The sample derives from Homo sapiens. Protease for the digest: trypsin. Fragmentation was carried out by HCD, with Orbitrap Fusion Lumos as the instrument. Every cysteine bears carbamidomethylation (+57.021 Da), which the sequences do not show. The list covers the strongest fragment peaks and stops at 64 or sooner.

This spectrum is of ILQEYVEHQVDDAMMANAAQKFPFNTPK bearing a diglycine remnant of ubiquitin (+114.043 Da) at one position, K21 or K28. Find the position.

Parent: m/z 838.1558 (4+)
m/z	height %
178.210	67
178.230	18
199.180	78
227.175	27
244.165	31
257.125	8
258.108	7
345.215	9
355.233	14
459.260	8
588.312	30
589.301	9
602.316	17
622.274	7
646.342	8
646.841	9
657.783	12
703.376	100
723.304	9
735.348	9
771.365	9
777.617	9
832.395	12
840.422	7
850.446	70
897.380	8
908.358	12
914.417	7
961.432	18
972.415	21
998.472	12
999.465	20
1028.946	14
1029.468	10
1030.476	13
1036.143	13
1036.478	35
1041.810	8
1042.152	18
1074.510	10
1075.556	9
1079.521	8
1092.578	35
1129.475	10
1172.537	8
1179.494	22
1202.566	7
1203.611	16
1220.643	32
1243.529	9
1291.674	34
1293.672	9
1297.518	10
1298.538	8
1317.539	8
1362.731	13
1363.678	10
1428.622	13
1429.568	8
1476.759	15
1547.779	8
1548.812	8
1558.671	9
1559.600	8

So it is K21: ILQEYVEHQVDDAMMANAAQK[+114.0429]FPFNTPK. y2 at 244.165, y6 at 703.376 and y7 at 850.446 can be explained by K21 but not by K28.

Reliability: 99%
Assignments: 244.17 (y2 +PK), 345.22 (y3 +T), 459.26 (y4 +N), 703.38 (y6 +PF), 850.45 (y7 +F), 1092.58 (y8 +K[+114.0429]), 1220.64 (y9 +Q), 1291.67 (y10 +A), 646.34 (y10 2+), 1362.73 (y11 +A), 1476.76 (y12 +N), 1547.78 (y13 +A), 998.47 (y17 2+), 1041.81 (y26 3+), 1079.52 (y27 3+ +L), 227.18 (b2 +IL), 355.23 (b3 +Q), 735.35 (b12 2+), 1036.14 (b26 3+), 588.31 (y5-H2O), 589.30 (y5-NH3), 1075.56 (y8-NH3), 1203.61 (y9-NH3), 602.32 (y9-NH3 2+), 199.18 (a2), 257.13 (int ANA), 258.11 (int QE), 646.84 (y10 2+ 13C), 1036.48 (b26 3+ 13C), 1042.15 (y26 3+ 13C)